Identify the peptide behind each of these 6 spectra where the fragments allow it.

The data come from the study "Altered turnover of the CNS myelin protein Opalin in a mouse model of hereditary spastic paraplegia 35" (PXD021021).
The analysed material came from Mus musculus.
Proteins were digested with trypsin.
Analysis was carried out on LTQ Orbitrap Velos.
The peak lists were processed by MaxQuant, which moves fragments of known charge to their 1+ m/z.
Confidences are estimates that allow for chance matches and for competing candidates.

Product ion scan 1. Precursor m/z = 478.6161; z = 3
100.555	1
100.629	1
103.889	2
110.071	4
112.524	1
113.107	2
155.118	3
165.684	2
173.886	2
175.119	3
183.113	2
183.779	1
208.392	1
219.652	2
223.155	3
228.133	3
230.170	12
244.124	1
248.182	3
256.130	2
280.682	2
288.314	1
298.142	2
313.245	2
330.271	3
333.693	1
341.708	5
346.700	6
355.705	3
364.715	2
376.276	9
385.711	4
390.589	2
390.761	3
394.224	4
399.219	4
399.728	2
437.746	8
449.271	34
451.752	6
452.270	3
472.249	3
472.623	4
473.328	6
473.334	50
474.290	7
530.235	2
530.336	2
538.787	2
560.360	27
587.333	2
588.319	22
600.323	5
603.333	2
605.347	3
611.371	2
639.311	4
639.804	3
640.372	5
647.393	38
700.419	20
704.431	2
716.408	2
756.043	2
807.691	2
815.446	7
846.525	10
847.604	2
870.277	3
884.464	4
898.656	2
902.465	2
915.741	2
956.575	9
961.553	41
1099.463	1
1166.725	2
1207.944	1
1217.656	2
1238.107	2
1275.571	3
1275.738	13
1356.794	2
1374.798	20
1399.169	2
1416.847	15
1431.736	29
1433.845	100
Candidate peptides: not identified

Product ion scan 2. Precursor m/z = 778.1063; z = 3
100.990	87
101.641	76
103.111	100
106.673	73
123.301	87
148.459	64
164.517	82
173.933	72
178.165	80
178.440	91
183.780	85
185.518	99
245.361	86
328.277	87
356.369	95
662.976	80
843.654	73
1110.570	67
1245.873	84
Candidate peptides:
1) [+229.1629]-NFNLPASHYYK[+229.1629]YK[+229.1629] | low, 45%
Explained peaks: b8 1110.570

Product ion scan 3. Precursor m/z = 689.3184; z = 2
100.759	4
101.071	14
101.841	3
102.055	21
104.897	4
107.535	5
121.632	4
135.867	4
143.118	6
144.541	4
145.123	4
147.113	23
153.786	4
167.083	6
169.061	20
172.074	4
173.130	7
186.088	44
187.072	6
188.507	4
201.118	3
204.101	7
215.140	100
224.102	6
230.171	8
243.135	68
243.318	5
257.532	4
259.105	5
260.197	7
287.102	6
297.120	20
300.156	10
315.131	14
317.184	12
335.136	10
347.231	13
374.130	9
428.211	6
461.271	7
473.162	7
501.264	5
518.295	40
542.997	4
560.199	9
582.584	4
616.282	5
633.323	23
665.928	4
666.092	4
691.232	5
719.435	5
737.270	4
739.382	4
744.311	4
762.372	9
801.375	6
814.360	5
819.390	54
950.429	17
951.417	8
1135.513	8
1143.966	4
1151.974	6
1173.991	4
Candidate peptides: no reliable match

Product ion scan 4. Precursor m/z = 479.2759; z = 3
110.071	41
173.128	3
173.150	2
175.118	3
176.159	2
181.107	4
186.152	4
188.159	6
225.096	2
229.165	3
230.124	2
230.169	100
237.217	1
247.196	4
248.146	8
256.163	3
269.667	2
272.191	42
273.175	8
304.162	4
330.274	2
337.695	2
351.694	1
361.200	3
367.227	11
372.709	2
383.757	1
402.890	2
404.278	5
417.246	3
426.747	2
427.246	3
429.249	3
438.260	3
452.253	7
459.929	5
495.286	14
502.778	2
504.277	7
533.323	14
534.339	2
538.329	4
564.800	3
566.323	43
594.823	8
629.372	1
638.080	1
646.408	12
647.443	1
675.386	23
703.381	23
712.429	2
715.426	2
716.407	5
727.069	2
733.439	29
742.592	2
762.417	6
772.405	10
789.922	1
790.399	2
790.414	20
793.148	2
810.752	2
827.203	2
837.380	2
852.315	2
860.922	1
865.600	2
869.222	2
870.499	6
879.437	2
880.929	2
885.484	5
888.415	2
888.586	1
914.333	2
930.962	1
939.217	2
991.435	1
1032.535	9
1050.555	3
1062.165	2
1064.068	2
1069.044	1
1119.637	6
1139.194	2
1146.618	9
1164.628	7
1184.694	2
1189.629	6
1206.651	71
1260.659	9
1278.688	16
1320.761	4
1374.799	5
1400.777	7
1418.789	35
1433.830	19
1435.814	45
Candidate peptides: not identified

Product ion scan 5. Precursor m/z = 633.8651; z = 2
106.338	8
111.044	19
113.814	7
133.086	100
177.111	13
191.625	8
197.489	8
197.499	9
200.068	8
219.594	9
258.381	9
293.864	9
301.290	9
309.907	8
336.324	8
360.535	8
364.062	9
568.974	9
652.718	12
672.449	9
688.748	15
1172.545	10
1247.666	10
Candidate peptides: not identified

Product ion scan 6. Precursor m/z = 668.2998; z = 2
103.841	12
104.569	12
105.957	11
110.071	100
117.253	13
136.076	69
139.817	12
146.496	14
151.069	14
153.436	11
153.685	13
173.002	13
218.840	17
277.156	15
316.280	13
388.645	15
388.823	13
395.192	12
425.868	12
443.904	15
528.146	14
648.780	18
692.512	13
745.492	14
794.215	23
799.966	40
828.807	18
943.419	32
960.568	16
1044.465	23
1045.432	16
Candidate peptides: no reliable match